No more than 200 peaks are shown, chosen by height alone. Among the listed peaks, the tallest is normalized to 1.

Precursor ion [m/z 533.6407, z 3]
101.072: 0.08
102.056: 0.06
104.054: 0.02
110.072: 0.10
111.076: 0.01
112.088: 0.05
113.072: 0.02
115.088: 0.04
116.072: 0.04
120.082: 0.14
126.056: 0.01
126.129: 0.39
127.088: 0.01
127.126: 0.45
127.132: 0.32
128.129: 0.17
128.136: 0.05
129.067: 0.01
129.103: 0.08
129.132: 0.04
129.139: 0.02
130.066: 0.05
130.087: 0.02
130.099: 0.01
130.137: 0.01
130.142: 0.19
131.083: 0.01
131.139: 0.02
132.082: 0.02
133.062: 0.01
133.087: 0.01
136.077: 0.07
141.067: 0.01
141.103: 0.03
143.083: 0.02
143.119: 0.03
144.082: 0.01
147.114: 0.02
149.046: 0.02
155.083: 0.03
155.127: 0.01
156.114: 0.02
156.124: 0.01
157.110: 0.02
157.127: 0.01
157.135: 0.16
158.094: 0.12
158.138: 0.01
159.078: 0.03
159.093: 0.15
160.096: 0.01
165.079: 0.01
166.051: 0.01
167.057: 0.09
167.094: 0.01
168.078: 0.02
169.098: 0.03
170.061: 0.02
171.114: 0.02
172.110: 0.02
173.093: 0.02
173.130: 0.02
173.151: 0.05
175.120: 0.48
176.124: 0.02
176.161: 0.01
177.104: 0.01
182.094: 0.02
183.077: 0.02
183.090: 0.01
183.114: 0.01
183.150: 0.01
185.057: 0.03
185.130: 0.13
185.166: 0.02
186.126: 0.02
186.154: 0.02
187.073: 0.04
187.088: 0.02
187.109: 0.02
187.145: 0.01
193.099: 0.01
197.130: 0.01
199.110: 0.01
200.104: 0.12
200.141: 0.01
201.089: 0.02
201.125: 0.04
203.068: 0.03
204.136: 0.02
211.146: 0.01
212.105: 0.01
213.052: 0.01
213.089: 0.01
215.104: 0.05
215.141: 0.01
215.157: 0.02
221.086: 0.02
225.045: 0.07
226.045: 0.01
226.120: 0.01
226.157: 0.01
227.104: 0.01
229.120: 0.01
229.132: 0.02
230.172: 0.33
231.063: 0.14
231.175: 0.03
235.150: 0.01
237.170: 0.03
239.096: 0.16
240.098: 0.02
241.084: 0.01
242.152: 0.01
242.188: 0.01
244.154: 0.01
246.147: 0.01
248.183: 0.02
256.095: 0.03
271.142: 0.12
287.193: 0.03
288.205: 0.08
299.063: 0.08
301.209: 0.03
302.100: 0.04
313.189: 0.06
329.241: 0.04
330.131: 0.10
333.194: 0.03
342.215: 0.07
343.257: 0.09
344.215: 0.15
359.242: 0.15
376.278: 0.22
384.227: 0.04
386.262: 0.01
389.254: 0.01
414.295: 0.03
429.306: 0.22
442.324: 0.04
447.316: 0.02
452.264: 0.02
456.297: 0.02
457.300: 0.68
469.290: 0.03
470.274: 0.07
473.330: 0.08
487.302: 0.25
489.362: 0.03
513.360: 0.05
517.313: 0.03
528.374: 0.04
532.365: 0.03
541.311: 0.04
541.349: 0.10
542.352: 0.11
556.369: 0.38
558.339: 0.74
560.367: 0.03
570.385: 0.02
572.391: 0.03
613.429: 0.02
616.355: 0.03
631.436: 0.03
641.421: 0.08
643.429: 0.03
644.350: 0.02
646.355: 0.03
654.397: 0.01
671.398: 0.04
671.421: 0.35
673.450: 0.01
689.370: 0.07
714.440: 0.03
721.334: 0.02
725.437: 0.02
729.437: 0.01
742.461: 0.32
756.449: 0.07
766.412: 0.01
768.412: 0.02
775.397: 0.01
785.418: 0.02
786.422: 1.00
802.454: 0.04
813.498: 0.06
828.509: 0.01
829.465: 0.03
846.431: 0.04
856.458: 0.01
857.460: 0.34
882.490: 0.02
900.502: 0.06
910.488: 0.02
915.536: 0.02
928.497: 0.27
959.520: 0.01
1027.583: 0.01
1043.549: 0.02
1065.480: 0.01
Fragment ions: 175.120 y1+; 288.205 y2+; 359.242 y3+; 487.302 y4+; 244.154 y4++; 558.339 y5+; 671.421 y6+; 742.461 y7+; 813.498 y8+; 1043.549 y10+; 287.193 b1+; 344.215 b2+; 457.300 b3+; 556.369 b4+; 671.398 b5+; 786.422 b6+; 857.460 b7+; 928.497 b8+; 157.110 y1-H2O+; 158.094 y1-NH3+; 342.215 y3-NH3+; 469.290 y4-H2O+; 470.274 y4-NH3+; 541.311 y5-NH3+; 654.397 y6-NH3+; 725.437 y7-NH3+; 768.412 b6-H2O+; 910.488 b8-H2O+; 429.306 a3+; 528.374 a4+; 829.465 a7+; 900.502 a8+; 115.088 internal AA-CO; 143.083 internal AA; 143.119 internal GI-CO; 157.135 internal AL-CO; 159.078 internal DA-CO; 171.114 internal GI; 172.110 internal AQ-CO; 185.130 internal AL; 187.073 internal DA; 187.109 internal VD-CO; 200.104 internal AQ; 203.068 internal DD-CO; 215.104 internal VD; 231.063 internal DD; 271.142 internal AQA; 302.100 internal DDA; 313.189 internal LAQ; 330.131 internal VDD; 384.227 internal ALAQ; 101.072 immonium Q; 112.088 immonium R-NH3; 230.172 intact tag; 126.129 reporter ion; 127.126 reporter ion; 127.132 reporter ion; 128.129 reporter ion; 128.136 reporter ion; 129.132 reporter ion; 129.139 reporter ion; 130.137 reporter ion; 130.142 reporter ion; 131.139 reporter ion; 158.138 internal AL-CO isotope; 176.124 y1+ isotope; 231.175 intact tag isotope
Best candidate: (+229.16)-GGIVDDAALAQALR
ID confidence: 99%
Formula: C66[13C]4H120N19[15N]O22; Backbone bonds with an ion: 13 of 13; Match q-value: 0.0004; Organism: Cupriavidus necator; Observed mass: 1597.900 Da

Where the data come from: The sample was prepared from Cupriavidus necator H16. Recorded for this sample: strain: H16; material: cells. Proteolysis: trypsin. The instrument was Q Exactive. Multiply charged fragments may be listed at their singly charged m/z, since the data were charge-deconvoluted.